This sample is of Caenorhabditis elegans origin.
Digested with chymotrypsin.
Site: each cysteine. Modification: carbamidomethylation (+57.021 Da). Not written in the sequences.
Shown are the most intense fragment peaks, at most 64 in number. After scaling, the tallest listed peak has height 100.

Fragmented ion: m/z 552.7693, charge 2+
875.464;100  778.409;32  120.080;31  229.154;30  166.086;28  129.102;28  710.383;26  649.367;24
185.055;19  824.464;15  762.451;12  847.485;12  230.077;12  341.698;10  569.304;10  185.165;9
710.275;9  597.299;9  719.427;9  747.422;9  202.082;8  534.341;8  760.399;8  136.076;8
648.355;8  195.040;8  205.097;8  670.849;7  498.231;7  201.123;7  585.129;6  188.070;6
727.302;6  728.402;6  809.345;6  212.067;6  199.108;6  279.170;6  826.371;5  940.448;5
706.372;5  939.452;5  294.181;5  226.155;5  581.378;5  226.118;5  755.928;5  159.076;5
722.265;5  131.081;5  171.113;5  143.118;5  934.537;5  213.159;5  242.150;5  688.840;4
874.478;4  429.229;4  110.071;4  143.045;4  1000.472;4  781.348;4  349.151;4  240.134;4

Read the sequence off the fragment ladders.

The precursor has m/z 552.7693 and charge 2+, which gives a neutral mass of 1103.524 Da.

Reading the y ions from the C-terminus, with water plus a proton (19.018) as the start:
y1 166.086: +147.068 = F
y2 279.170: +113.084 = L/I
y4 534.341: +255.171 = a mass that would fit R + V
y5 649.367: +115.026 = D
y6 778.409: +129.042 = E
y7 875.464: +97.055 = P
From: last y ion; to: whole peptide (MH+); difference: 229.07 = a mass that would fit D + N

b fragments, read from the N-terminus, starting with one proton (1.007):
b2 230.077: +229.070 = a mass that would fit D + N
b? 727.302: +497.225 = a stretch that the mass alone does not identify
b? 826.371: +99.069 = V
b? 939.452: +113.081 = L/I
From: last b ion; to: whole peptide (MH+ - H2O); difference: 147.07 = F

Across the two ladders, b 727.302 to the complement of y 534.341: 156.10 = R

Sequence with mass gaps: (229.070 Da)PEDRVLF. L is written for L/I.

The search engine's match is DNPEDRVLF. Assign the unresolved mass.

The gap of 229.070 is DN, calculated 229.070.
Total: 1103.525 Da calculated, 1103.524 Da from the precursor.

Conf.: 0.99
Peak assignments:
F immonium	120.080
y1	166.086
int VL-CO	185.165
a2	202.082
b2-H2O	212.067
int VL	213.159
b2	230.077
y2	279.170
y7-H2O 2+	429.229
int PEDR	498.231
y4	534.341
int PEDRV	597.299
y5	649.367
b6-NH3	710.275
int PEDRVL	710.383
b6	727.302
y6-H2O	760.399
y6	778.409
b7-NH3	809.345
b7	826.371
y7	875.464
b8	939.452
b8 M+1	940.448